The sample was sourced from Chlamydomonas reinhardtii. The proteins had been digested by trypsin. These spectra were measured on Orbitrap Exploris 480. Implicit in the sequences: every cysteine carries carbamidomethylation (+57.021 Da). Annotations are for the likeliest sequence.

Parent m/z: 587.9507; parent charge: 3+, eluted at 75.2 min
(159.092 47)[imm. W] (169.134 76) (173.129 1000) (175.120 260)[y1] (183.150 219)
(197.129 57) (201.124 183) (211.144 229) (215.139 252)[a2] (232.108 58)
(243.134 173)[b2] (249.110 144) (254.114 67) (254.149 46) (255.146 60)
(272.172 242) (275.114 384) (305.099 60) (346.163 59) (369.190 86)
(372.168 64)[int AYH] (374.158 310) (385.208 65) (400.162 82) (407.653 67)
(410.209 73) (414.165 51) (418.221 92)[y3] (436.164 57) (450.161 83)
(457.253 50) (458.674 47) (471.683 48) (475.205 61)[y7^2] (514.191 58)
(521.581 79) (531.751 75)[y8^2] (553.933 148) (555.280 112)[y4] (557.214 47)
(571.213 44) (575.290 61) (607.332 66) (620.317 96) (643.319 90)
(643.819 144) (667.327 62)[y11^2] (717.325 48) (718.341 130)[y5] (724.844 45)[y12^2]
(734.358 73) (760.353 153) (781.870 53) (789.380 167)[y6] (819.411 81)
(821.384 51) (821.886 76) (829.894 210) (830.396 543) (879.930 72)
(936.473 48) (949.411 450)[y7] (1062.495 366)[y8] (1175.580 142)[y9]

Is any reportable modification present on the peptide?
None.

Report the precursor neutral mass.
Multiplying (m/z − 1.00728) by 3 gives a neutral mass of 1760.830 Da.

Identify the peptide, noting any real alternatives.
IEADGTLLCAYHGWR
Confidence: 99%

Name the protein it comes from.
Rieske domain-containing protein (CHLRE_06g305650v5, A0A2K3DR97), residues 281 to 295.